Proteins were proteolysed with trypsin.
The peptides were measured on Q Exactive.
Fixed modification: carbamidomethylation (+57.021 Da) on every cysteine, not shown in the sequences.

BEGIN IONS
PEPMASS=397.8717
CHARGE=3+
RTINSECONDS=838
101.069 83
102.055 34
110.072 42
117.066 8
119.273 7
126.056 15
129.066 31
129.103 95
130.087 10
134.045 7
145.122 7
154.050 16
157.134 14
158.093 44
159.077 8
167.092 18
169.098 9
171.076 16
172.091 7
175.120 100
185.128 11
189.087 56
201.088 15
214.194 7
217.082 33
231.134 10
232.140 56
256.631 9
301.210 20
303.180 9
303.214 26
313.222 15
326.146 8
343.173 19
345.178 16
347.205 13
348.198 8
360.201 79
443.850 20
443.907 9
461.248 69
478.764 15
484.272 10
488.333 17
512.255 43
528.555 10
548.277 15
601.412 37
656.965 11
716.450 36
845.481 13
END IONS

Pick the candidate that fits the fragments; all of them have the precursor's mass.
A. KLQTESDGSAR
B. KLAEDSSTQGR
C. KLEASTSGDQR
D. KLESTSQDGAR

Option B. In terms of matched b and y ions, the counts are 1 for A, 6 for B, 2 for C and 2 for D.

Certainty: 99%
Explained peaks:
- y_1, 175.120
- y_3, 360.201
- y_4, 461.248
- y_2, 232.140
- y_1-NH3, 158.093
- imm. E, 102.055
- y_3-NH3, 343.173
- b_3, 313.222
- y_5, 548.277
- a_2, 214.194
- y_3-NH3²⁺, 172.091